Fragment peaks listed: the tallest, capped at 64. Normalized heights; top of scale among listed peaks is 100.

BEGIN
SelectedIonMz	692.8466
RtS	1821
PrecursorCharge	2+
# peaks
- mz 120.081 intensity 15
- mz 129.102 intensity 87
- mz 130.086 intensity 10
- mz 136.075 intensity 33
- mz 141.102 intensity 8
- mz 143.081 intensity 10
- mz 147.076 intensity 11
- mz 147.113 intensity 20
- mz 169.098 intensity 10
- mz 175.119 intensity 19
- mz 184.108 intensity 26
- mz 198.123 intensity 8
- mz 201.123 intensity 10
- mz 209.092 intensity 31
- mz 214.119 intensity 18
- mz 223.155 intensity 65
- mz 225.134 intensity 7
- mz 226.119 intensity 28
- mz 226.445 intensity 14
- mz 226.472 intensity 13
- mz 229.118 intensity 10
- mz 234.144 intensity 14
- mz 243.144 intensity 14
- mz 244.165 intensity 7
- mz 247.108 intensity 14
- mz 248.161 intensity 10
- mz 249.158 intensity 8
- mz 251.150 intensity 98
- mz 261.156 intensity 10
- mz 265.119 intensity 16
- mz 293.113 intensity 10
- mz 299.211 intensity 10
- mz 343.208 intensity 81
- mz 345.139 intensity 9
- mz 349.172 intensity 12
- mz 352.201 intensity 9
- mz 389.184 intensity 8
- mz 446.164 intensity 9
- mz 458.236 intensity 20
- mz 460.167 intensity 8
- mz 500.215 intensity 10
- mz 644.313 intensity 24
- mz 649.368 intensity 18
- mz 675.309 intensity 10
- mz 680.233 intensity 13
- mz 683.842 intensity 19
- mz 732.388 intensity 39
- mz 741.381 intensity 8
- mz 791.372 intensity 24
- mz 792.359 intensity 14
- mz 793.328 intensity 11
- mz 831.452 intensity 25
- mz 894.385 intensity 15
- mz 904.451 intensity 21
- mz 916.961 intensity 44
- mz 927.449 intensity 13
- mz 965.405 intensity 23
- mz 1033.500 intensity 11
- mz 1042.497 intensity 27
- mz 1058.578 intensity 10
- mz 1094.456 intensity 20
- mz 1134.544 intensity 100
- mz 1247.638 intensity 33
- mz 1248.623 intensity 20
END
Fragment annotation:
  1134.544 y10
  251.150 b2
  343.208 y3
  223.155 a2
  1247.638 y11
  1042.497 b9
  791.372 y7
  904.451 y8
  458.236 y4
  683.842 p-H2O^2
  175.119 y1
  120.081 imm. F
  927.449 b8
  1033.500 y9
  169.098 internal PA
  352.201 b3
  741.381 b6
  141.102 internal PA-CO
Candidates, best first:
1. HLTELFADDPAR (0.99)
PTMs: none
Error: +0.3 ppm
Share of listed intensity explained: 42%
Bonds covered: 9 of 11
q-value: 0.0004
Measured neutral mass: 1383.679 Da

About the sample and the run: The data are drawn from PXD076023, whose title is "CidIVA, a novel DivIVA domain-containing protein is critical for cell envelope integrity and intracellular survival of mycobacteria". FLAG immunoprecipitation from cell lysates; reduction with TCEP, alkylation with iodoacetamide, trypsin digestion 16 h at 37 °C, C18 cleanup; LC-MS/MS on Orbitrap, Proteome Discoverer results. Sample conditions: organism: Mycobacterium smegmatis; material: cell lysate immunoprecipitate; treatment: anti-FLAG pull-down; time: 12 h growth. The digestion used trypsin. Acquisition details: instrument orbitrap, fragmentation HCD.